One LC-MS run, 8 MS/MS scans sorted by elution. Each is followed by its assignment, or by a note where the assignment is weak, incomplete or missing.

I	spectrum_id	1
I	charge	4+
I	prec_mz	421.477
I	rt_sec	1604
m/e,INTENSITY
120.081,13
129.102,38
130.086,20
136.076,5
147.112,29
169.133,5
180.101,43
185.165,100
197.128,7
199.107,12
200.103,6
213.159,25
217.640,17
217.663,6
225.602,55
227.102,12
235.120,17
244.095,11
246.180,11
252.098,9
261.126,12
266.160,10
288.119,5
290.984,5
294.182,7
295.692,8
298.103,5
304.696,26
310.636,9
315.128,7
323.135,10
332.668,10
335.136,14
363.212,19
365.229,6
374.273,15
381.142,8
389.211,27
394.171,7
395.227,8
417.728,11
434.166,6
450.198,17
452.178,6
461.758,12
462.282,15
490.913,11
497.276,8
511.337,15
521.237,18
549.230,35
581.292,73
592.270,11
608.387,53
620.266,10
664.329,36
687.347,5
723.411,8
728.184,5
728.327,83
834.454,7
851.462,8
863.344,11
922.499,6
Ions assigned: [(129.10, "y1-18"), (130.09, "y1-17"), (147.11, "y1"), (185.17, "a2"), (213.16, "b2"), (246.18, "y2"), (252.10, "internal-N(-17.03)GP"), (304.70, "y5^2"), (315.13, "internal-AQD"), (323.14, "internal-N(-17.03)GPA"), (363.21, "internal-PHK"), (365.23, "internal-HKV"), (374.27, "y3"), (381.14, "internal-PEN(-17.03)G"), (417.73, "y7-17^2"), (461.76, "y8^2"), (462.28, "internal-PHKV"), (490.91, "y14^3"), (497.28, "y9^2"), (511.34, "y4"), (549.23, "internal-PEN(-17.03)GPA"), (608.39, "y5"), (687.35, "y13^2"), (723.41, "y6"), (834.45, "y7-17"), (851.46, "y7"), (922.50, "y8")]
Proposed peptide: VIPEN(-17.03)GPAAQDPHKVK, probability 70%

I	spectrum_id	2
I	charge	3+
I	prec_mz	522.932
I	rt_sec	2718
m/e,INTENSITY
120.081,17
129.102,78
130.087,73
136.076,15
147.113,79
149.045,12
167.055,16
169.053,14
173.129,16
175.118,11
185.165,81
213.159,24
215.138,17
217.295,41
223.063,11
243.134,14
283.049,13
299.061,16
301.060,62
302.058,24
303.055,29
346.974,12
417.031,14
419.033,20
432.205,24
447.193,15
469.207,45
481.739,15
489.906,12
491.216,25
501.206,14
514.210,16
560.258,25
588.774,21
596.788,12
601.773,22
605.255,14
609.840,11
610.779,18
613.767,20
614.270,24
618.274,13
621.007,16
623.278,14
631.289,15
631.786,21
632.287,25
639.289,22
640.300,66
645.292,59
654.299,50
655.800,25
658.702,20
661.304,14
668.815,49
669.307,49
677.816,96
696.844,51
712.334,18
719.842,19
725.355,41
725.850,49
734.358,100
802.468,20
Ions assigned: no assignments
Proposed peptide: no reliable match

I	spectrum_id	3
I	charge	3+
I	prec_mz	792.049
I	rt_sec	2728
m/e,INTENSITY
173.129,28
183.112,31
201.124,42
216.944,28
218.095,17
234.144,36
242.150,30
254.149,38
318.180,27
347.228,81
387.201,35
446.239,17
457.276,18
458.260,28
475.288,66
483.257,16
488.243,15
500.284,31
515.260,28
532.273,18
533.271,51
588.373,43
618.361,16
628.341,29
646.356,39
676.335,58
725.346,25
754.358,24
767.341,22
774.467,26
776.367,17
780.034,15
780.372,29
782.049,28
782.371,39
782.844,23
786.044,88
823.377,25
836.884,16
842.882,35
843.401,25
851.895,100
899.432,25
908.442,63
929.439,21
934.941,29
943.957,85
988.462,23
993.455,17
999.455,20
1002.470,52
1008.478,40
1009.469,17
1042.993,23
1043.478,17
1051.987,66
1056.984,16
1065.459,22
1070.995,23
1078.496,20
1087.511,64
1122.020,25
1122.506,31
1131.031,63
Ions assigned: no assignments
Proposed peptide: not identified

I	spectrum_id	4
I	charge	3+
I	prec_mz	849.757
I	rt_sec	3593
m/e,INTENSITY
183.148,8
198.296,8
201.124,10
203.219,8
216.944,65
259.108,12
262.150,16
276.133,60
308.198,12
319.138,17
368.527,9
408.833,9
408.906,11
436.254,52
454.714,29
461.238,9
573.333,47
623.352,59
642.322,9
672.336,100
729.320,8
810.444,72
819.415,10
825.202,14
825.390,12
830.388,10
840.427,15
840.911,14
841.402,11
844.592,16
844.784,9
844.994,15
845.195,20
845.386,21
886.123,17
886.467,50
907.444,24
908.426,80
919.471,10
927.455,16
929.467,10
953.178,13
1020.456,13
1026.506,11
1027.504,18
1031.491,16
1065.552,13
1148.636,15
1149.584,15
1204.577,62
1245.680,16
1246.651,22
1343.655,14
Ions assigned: [(201.12, "internal-VT"), (259.11, "b2-17"), (262.15, "y2"), (276.13, "b2"), (308.20, "internal-PPL"), (436.25, "internal-PPLQ"), (454.71, "y8^2"), (573.33, "y5"), (623.35, "y12-98^2"), (642.32, "b12-18^2"), (672.34, "y12^2"), (810.44, "y8-98"), (907.44, "b8"), (908.43, "y8"), (1148.64, "y11-98"), (1204.58, "b11"), (1245.68, "y12-98"), (1343.66, "y12")]
Proposed peptide: FQVTSSKEPAEPPLQPAS(+79.97)PTLSR, probability 90%
Explained intensity: 56%; From protein: Serine/threonine-protein kinase WNK4 (Wnk4, Q80UE6)

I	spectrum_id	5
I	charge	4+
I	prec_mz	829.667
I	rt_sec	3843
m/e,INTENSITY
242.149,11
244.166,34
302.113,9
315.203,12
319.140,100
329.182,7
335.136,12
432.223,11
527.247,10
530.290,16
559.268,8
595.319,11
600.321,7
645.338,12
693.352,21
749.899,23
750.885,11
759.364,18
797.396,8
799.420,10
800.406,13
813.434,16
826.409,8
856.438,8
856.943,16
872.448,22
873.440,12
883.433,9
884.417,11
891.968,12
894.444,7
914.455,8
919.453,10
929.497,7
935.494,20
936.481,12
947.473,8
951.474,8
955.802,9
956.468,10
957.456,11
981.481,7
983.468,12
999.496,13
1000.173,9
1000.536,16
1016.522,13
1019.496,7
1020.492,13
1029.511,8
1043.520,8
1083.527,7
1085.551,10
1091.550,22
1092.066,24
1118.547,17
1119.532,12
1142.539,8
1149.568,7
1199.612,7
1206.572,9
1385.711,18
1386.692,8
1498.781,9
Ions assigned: no assignments
Proposed peptide: no reliable match

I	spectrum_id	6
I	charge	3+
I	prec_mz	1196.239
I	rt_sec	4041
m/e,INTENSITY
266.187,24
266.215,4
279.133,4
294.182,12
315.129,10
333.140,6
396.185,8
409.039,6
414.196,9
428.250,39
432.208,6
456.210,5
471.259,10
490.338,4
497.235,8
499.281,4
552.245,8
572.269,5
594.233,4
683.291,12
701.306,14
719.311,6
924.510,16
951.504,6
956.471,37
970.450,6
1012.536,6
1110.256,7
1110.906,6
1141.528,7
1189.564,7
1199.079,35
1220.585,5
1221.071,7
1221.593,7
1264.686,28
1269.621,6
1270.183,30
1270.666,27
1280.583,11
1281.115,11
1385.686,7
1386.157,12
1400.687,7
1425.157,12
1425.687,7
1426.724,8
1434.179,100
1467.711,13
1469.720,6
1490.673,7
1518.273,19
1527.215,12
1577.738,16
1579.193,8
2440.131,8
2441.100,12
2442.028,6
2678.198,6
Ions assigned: [(315.13, "b4-18"), (333.14, "b4"), (414.20, "b5-18"), (428.25, "y4"), (432.21, "b5"), (471.26, "internal-PPLY"), (499.28, "y5"), (572.27, "b7-18"), (701.31, "b8-18"), (719.31, "b8"), (1141.53, "y24-18^2"), (1189.56, "b12"), (1199.08, "y25^2"), (1280.58, "y26^2"), (1385.69, "y28^2"), (1425.16, "y29-18^2"), (1425.69, "y29-17^2"), (1434.18, "y29^2"), (1467.71, "y15"), (1527.22, "y31^2"), (1577.74, "y32^2")]
Proposed peptide: SSASVTGEPPLYPTGSDSSRAAPGSGTSTFSFAPPSK selected as M+1, probability 90%
Explained intensity: 45%; From protein: Nuclear pore complex protein Nup214 (Nup214, Q80U93)

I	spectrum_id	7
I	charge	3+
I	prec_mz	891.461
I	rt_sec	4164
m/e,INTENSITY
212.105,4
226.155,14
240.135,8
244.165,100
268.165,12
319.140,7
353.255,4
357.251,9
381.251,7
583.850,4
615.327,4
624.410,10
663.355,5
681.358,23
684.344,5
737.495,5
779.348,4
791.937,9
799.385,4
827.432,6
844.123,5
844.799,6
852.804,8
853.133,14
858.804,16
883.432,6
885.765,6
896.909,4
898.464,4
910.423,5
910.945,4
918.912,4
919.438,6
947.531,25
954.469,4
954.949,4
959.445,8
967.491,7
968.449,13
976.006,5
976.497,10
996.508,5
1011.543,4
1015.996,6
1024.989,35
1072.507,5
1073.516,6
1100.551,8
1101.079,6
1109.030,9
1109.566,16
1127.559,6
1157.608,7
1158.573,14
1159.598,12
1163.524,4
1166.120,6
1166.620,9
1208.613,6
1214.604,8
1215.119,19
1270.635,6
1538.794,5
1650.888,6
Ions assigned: [(226.16, "y2-18"), (240.14, "b2-18"), (244.17, "y2"), (268.17, "internal-PAV"), (357.25, "y3"), (381.25, "internal-VIPA"), (624.41, "y6"), (681.36, "b7-98"), (737.50, "y7"), (858.80, "precursor-98^3"), (918.91, "b16^2"), (947.53, "y17^2"), (959.45, "b17-18^2"), (968.45, "b17^2"), (976.01, "b18-98^2"), (1016.00, "b18-18^2"), (1024.99, "b18^2"), (1073.52, "b19^2"), (1109.03, "b20^2"), (1109.57, "b21-98^2"), (1158.57, "b21^2"), (1166.12, "b22-98^2"), (1166.62, "b22-98^2 iso1"), (1215.12, "b22^2")]
Proposed peptide: KEGPVTS(+79.97)PPFRDSEQTVIPAVIPK, probability 80% or KEGPVT(+79.97)SPPFRDSEQTVIPAVIPK, probability 5%
The doubt is over which residue is modified.
From protein: Serine/threonine-protein kinase WNK1 (Wnk1, P83741)

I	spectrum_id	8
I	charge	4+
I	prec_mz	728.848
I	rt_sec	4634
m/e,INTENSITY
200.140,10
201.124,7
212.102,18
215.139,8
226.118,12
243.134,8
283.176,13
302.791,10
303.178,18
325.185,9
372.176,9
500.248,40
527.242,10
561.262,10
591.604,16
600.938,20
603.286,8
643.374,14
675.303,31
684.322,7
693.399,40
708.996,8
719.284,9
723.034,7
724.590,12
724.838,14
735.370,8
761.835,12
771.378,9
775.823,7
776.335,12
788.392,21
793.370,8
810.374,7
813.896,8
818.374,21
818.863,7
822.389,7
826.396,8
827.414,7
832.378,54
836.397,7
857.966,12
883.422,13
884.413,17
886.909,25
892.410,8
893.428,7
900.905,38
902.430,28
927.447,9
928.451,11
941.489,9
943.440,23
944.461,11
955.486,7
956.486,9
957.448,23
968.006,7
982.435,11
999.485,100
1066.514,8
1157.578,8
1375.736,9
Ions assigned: [(212.10, "internal-PN"), (215.14, "internal-EI-28"), (243.13, "internal-EI"), (303.18, "y2"), (325.19, "internal-LPN"), (500.25, "y8^2"), (561.26, "y4"), (600.94, "b14^3"), (675.30, "y5"), (709.00, "b17^3"), (719.28, "b11^2"), (724.59, "precursor-17^4"), (724.84, "precursor-17^4 iso1"), (771.38, "y6-17"), (775.82, "b12^2"), (788.39, "y6"), (832.38, "b13^2"), (884.41, "y21^3"), (892.41, "b14-17^2"), (900.91, "b14^2"), (902.43, "y7"), (957.45, "b15^2"), (999.49, "y8")]
Proposed peptide: FNKEQQNAFYEILHLPNLNEEQR with a potassium ion in place of a proton (+37.956 Da); the site is not settled, probability 90%
From protein: Immunoglobulin G-binding protein A (spa, P38507)

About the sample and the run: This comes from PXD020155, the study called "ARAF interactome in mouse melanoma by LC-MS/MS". The biological source of the sample is Mus musculus. The sample: strain: NRAS-mutated mouse melanoma cells; material: cultured melanoma cells; medium: HAM F-12 with 10% fetal bovine serum; extract: anti-ARAF immunoprecipitation, on-bead tryptic digest. Enzyme used for proteolysis: trypsin. Fragment spectra were generated by HCD and measured on Q Exactive HF-X.